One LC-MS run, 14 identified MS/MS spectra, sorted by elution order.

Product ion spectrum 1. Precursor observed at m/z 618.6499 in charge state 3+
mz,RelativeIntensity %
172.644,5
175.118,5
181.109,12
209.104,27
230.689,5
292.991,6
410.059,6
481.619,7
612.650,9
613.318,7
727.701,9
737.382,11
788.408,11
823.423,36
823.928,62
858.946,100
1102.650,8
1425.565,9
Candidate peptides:
* HAATPYSRPTQNQVQR | 0.90
PTMs: none
Monoisotopic mass: 1852.9292 Da
Peak annotations:
175.118 → y1
181.109 → a2
209.104 → b2
612.650 → prec-18^3+
737.382 → y12^2+
823.423 → y14^2+
823.928 → y14^2+ isotope
858.946 → y15^2+

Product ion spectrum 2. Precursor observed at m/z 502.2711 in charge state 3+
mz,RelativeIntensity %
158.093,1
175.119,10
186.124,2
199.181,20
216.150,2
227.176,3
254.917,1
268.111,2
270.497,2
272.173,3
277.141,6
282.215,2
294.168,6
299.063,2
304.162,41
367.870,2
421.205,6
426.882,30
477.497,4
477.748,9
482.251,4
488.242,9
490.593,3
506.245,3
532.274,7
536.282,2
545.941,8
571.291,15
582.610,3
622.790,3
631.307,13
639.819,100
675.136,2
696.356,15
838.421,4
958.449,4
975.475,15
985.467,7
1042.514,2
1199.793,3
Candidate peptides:
* LIHRPNNQLDER | 0.99
PTMs: none
Monoisotopic mass: 1503.7906 Da
Peak annotations:
158.093 → y1-17
175.119 → y1
199.181 → a2
227.176 → b2
294.168 → internal-HR
304.162 → y2
426.882 → y10^3+
482.251 → internal-RPNN
532.274 → y4
571.291 → y9^2+
631.307 → y10-17^2+
639.819 → y10^2+
696.356 → y11^2+
985.467 → y8

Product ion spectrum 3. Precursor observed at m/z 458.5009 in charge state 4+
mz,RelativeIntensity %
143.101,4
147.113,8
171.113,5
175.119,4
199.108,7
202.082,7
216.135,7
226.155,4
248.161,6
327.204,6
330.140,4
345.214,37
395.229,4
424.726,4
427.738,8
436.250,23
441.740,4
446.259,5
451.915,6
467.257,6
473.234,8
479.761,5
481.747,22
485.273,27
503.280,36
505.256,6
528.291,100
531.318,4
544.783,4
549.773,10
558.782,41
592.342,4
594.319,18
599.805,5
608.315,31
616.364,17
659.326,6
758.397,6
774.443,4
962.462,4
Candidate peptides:
* SNQKPVGHNPGVIGTPTK | 0.99
PTMs: none
Monoisotopic mass: 1829.9748 Da
Peak annotations:
147.113 → y1
171.113 → internal-IG
199.108 → internal-TP
202.082 → b2
226.155 → internal-KP
248.161 → y2
327.204 → y3-18
330.140 → b3
345.214 → y3
424.726 → b8^2+
446.259 → y4
473.234 → b9-17^2+
481.747 → b9^2+
485.273 → y5-18
503.280 → y5
549.773 → b11-18^2+
558.782 → b11^2+
599.805 → b12-17^2+
608.315 → b12^2+
616.364 → y6
962.462 → b9

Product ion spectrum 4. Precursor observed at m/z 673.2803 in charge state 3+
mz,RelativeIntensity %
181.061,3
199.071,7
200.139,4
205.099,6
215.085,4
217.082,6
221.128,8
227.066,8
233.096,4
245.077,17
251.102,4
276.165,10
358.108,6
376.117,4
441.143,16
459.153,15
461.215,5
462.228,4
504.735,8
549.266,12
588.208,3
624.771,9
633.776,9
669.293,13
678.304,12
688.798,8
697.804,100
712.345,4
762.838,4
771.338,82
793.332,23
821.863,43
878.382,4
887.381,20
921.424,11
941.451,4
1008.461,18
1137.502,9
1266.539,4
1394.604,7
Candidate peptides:
* EDMTFGAEESKDESGETR | 0.99
PTMs: none
Monoisotopic mass: 2016.8218 Da
Peak annotations:
205.099 → internal-MT-28
215.085 → internal-MT-18
217.082 → a2
227.066 → b2-18
233.096 → internal-MT
245.077 → b2
276.165 → y2
358.108 → b3-18
376.117 → b3
459.153 → b4-18
461.215 → y8^2+
462.228 → y4
504.735 → y9^2+
549.266 → y5
624.771 → y11-18^2+
633.776 → y11^2+
669.293 → y12^2+
678.304 → y6
688.798 → y13-18^2+
697.804 → y13^2+
771.338 → y14^2+
793.332 → y7
821.863 → y15^2+
878.382 → y16-18^2+
887.381 → y16^2+
921.424 → y8
1008.461 → y9
1137.502 → y10
1266.539 → y11
1394.604 → y13

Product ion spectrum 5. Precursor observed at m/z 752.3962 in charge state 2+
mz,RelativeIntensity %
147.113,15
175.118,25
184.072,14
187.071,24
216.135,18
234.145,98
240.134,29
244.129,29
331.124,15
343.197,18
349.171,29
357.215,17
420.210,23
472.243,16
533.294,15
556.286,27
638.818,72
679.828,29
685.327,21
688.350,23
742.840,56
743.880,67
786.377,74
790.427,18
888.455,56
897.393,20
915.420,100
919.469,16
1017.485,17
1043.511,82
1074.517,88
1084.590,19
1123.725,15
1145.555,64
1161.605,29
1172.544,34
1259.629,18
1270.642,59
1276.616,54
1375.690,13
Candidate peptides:
* KVDELEKEIADSK | 0.99
PTMs: none
Monoisotopic mass: 1502.7828 Da
Peak annotations:
147.113 → y1
187.071 → internal-AD
216.135 → y2-18
234.145 → y2
343.197 → b3
349.171 → y3
420.210 → y4
472.243 → b4
533.294 → y5
638.818 → y11^2+
679.828 → y12-17^2+
688.350 → y12^2+
743.880 → prec-17^2+
790.427 → y7
919.469 → y8
1084.590 → b9
1161.605 → y10
1270.642 → b11
1276.616 → y11
1375.690 → y12
Another precursor seems to contribute: GSGEEKETEFSFR [z=2] - y1 175.118, b4 331.124, y4 556.286, y5 685.327, y6 786.377, y7 915.420, y8 1043.511

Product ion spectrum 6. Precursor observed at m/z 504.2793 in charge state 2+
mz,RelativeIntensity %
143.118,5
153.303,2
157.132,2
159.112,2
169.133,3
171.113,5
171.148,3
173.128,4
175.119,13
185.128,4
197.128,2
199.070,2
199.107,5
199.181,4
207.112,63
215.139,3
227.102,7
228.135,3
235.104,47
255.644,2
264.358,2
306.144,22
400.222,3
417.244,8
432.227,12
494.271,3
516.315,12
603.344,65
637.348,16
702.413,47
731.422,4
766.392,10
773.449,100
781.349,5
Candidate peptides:
* AYAVSVLER | 0.99
PTMs: none
Monoisotopic mass: 1006.5447 Da
Peak annotations:
143.118 → internal-AV-28
171.113 → internal-AV
175.119 → y1
207.112 → a2
235.104 → b2
306.144 → b3
400.222 → y3-17
417.244 → y3
516.315 → y4
603.344 → y5
702.413 → y6
773.449 → y7

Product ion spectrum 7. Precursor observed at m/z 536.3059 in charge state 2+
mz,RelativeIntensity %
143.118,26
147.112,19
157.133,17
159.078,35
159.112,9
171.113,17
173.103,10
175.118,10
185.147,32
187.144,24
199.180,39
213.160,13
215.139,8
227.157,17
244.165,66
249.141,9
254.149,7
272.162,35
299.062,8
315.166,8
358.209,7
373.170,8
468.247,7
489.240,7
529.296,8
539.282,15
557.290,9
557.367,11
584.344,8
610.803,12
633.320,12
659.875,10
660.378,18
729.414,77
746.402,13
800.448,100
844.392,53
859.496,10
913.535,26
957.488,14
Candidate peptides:
* SALAGDVTLPK | 0.99
PTMs: none
Monoisotopic mass: 1070.5972 Da
Peak annotations:
147.112 → y1
159.078 → b2
187.144 → internal-TL-28
215.139 → internal-TL
244.165 → y2
254.149 → b3-18
272.162 → b3
373.170 → internal-GDVT
557.367 → y5
729.414 → y7
800.448 → y8
913.535 → y9

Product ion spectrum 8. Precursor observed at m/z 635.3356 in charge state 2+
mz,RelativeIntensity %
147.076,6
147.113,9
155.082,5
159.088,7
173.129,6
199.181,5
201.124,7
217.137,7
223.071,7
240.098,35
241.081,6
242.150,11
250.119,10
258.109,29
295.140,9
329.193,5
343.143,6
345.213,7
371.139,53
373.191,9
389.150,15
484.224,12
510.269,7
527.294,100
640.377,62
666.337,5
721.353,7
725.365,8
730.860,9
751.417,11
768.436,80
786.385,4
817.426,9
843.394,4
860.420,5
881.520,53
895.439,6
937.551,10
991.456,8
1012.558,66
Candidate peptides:
* EQMLQLPTGPR | 0.99
PTMs: none
Monoisotopic mass: 1268.6547 Da
Peak annotations:
155.082 → internal-GP
240.098 → b2-18
241.081 → b2-17
242.150 → internal-LQ
258.109 → b2
329.193 → y3
371.139 → b3-18
373.191 → internal-QML
389.150 → b3
484.224 → b4-18
510.269 → y5-17
527.294 → y5
640.377 → y6
725.365 → b6-18
751.417 → y7-17
768.436 → y7
881.520 → y8
1012.558 → y9

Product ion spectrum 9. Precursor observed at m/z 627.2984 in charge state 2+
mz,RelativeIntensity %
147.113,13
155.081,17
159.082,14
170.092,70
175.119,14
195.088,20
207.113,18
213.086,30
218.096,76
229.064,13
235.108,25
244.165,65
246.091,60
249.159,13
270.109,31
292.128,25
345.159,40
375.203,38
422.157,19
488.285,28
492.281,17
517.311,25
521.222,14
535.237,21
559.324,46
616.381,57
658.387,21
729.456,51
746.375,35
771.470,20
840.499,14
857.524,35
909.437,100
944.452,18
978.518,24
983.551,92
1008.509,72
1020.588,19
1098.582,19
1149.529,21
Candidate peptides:
* NMVYEEIMPK | 0.99
PTMs: none
Monoisotopic mass: 1252.5832 Da
Peak annotations:
147.113 → y1
218.096 → a2
229.064 → b2-17
244.165 → y2
246.091 → b2
345.159 → b3
375.203 → y3
422.157 → internal-YEE
488.285 → y4
521.222 → internal-VYEE
535.237 → internal-YEEI
746.375 → y6
909.437 → y7
1008.509 → y8

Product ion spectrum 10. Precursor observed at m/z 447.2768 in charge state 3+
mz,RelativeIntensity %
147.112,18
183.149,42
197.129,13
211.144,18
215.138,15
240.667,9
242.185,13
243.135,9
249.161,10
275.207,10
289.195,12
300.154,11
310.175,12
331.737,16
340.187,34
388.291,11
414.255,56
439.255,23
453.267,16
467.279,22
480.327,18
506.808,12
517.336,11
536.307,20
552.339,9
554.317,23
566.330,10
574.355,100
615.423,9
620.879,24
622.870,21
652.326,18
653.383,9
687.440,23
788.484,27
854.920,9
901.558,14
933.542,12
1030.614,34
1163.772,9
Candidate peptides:
* VPIEITIGELKK | 0.99
PTMs: none
Monoisotopic mass: 1338.8123 Da
Peak annotations:
147.112 → y1
183.149 → internal-PI-28
197.129 → b2
211.144 → internal-PI
215.138 → internal-IT
242.185 → internal-LK
243.135 → internal-IE
275.207 → y2
300.154 → internal-IGE
340.187 → internal-PIE
388.291 → y3
414.255 → y11^3+
439.255 → b4
453.267 → internal-PIEI
506.808 → y9-18^2+
517.336 → y4
552.339 → b5
554.317 → internal-PIEIT
574.355 → y5
620.879 → y11^2+
653.383 → b6
687.440 → y6
788.484 → y7
1030.614 → y9

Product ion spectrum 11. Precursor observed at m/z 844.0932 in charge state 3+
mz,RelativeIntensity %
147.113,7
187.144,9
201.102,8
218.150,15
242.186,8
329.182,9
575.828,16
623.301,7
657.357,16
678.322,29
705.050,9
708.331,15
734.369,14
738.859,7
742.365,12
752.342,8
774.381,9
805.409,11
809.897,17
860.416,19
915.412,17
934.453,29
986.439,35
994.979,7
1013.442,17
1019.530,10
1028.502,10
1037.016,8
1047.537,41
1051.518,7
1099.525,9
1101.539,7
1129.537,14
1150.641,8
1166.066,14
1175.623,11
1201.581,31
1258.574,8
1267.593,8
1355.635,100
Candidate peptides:
* KAEEYLAELKPETLYEEFEAK | 0.99
PTMs: none
Monoisotopic mass: 2529.2527 Da
Peak annotations:
147.113 → y1
218.150 → y2
242.186 → internal-LK
329.182 → b3
623.301 → y5
678.322 → y11^2+
734.369 → b6
742.365 → y12^2+
752.342 → y6
805.409 → b7
915.412 → y7
934.453 → b8
1028.502 → y8
1037.016 → y17^2+
1047.537 → b9
1101.539 → y18^2+
1129.537 → y9
1166.066 → y19^2+
1175.623 → b10
1201.581 → y20^2+
1258.574 → y10
1355.635 → y11

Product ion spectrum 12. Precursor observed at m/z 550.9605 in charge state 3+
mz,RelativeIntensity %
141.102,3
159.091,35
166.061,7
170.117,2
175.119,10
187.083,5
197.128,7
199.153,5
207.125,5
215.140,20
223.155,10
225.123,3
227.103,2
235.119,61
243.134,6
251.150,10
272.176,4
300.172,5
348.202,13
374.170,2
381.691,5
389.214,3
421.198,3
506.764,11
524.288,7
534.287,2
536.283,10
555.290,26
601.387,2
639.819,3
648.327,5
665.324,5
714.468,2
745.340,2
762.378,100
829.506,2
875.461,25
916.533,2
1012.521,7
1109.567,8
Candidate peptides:
* ELLWPHIPEFVDR | 0.99
PTMs: none
Monoisotopic mass: 1649.8566 Da
Peak annotations:
159.091 → imm W
175.119 → y1
207.125 → internal-PH-28
215.140 → a2
223.155 → internal-HI-28
225.123 → b2-18
227.103 → internal-PE
235.119 → internal-PH
243.134 → b2
251.150 → internal-HI
272.176 → internal-LW-28
300.172 → internal-LW
348.202 → internal-PHI
374.170 → internal-PEF
381.691 → y6^2+
389.214 → y3
421.198 → internal-WPH
506.764 → y8^2+
524.288 → b4-18
536.283 → y4
555.290 → y9^2+
639.819 → y10-17^2+
648.327 → y10^2+
665.324 → y5
762.378 → y6
875.461 → y7
1012.521 → y8
1109.567 → y9

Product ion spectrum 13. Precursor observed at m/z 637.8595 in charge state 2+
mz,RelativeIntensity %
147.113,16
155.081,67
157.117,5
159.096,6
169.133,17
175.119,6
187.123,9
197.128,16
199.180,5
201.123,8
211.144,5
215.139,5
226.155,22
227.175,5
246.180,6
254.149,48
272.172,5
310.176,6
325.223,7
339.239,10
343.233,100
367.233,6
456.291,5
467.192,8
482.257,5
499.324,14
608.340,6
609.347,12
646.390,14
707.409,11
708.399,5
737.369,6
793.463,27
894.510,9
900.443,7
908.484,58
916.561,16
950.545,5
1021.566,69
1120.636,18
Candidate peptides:
* GPVLDFFGVPVK | 0.99
PTMs: none
Monoisotopic mass: 1273.7071 Da
Peak annotations:
147.113 → y1
155.081 → b2
169.133 → internal-PV-28
197.128 → internal-PV
226.155 → a3
246.180 → y2
254.149 → b3
325.223 → y3-18
339.239 → a4
343.233 → y3
367.233 → b4
467.192 → internal-DFFG
482.257 → b5
499.324 → y5
609.347 → y11^2+
646.390 → y6
793.463 → y7
908.484 → y8
1021.566 → y9
1120.636 → y10

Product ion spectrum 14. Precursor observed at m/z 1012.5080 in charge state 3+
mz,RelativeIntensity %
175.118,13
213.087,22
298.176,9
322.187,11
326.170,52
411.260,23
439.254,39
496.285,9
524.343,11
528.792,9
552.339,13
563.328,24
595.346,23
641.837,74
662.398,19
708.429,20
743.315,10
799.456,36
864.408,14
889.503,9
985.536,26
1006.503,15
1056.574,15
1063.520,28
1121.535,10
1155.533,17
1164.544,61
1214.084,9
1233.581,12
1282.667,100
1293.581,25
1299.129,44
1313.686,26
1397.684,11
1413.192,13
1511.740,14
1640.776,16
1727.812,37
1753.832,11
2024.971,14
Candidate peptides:
* IPDILGVSDTPTVSENDPEAWHVQIFR | 0.99
PTMs: none
Monoisotopic mass: 3034.5036 Da
Peak annotations:
175.118 → y1
213.087 → internal-PD
298.176 → a3
322.187 → y2
326.170 → b3
411.260 → a4
439.254 → b4
524.343 → a5
528.792 → y8^2+
552.339 → b5
563.328 → y4
595.346 → internal-PDILGV
641.837 → y10^2+
662.398 → y5
708.429 → b7
799.456 → y6
864.408 → y14^2+
985.536 → y7
1006.503 → prec-18^3+
1056.574 → y8
1063.520 → y18^2+
1155.533 → y20-18^2+
1164.544 → y20^2+
1214.084 → y21^2+
1233.581 → y22-18^2+
1282.667 → y10
1299.129 → y23^2+
1397.684 → y11
1413.192 → y25^2+
1511.740 → y12
1640.776 → y13
1727.812 → y14
1753.832 → b17
2024.971 → y17

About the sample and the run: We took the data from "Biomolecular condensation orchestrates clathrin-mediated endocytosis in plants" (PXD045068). Sampled organism(s): Arabidopsis thaliana. Recorded for this sample: strain: PSB-D; material: cell suspension culture. Proteolytic enzyme: trypsin. The instrument was Q Exactive.